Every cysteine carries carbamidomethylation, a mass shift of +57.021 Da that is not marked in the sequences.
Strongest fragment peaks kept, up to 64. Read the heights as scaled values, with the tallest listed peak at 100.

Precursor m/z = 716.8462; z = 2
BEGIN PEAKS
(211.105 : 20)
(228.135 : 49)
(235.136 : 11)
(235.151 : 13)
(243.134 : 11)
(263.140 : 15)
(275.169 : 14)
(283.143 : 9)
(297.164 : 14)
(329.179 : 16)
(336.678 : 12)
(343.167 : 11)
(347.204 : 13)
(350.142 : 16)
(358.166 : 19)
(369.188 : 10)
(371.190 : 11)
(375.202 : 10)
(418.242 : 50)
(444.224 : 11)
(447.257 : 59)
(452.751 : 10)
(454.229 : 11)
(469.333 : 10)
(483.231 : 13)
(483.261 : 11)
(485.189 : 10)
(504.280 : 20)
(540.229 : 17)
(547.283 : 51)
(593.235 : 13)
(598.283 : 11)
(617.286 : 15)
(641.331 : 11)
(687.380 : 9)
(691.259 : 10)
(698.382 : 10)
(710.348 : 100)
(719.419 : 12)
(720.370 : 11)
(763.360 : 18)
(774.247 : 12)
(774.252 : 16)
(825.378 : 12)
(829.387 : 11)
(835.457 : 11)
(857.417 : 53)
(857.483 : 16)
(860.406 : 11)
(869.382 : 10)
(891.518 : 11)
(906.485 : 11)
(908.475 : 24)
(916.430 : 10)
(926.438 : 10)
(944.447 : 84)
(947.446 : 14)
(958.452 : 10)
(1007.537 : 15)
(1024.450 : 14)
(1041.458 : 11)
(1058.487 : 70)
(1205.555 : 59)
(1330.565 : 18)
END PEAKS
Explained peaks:
b2-NH3: 211.105
b2: 228.135
y3: 347.204
b3: 375.202
y4: 418.242
y5: 547.283
y6: 710.348
y7: 857.417
b7-NH3: 869.382
y8-H2O: 926.438
y8: 944.447
y9-NH3: 1041.458
y9: 1058.487
y10: 1205.555
Putative peptide: LNFNSFYEATAR (99%)
Modifications: none
Intensity explained: 46%
Protein: Gamma-tubulin complex component 4 (GCP4, Q9M350)
Residues the ladder does not order: L1-N2, T10-R12

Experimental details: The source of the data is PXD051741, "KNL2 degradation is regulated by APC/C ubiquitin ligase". Sample species: Arabidopsis thaliana. Recorded for this sample: extract: IgG bead affinity purification, in-gel tryptic digest. For digestion, trypsin was used. Instrument for these spectra: maXis.